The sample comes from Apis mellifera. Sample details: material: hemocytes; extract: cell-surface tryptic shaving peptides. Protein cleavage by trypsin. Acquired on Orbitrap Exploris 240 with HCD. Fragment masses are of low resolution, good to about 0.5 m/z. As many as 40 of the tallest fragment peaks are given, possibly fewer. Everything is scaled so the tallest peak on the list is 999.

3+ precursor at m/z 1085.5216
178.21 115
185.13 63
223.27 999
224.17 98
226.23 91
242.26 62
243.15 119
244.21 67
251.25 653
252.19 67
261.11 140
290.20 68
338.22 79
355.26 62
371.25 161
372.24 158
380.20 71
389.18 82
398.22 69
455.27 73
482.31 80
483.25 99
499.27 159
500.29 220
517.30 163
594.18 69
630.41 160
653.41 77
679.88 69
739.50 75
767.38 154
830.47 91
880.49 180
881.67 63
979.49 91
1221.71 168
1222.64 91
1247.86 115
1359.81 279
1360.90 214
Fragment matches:
  261.11 y2 +NK
  389.18 y3 +Q
  517.30 y4 +Q
  630.41 y5 +I
  830.47 y7 +SI
  251.25 b2 +HI
  338.22 b3 +S
  767.38 b7
  880.49 b8 +I
  979.49 b9 +V
  1221.71 b11 +NQ
  679.88 b12(2+) +H
  243.15 y2-H2O
  371.25 y3-H2O
  499.27 y4-H2O
  500.29 y4-NH3
  223.27 a2
  739.50 a7
  1247.86 y11 or b22-H2O(2+)
  881.67 b8 iso1
  1222.64 b11 iso1
Plausible peptides:
1. HISNAEDIVNQHIYNQMSNSESIIQQNK - confident
Share of listed intensity explained: 68%
Cleavages seen: 12 of 27
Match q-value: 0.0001
Neutral mass: 3253.543 Da
Residues the ladder does not order: H1-I2, N4-D7, N10-Q11, I13-E21, S22-I23, N27-K28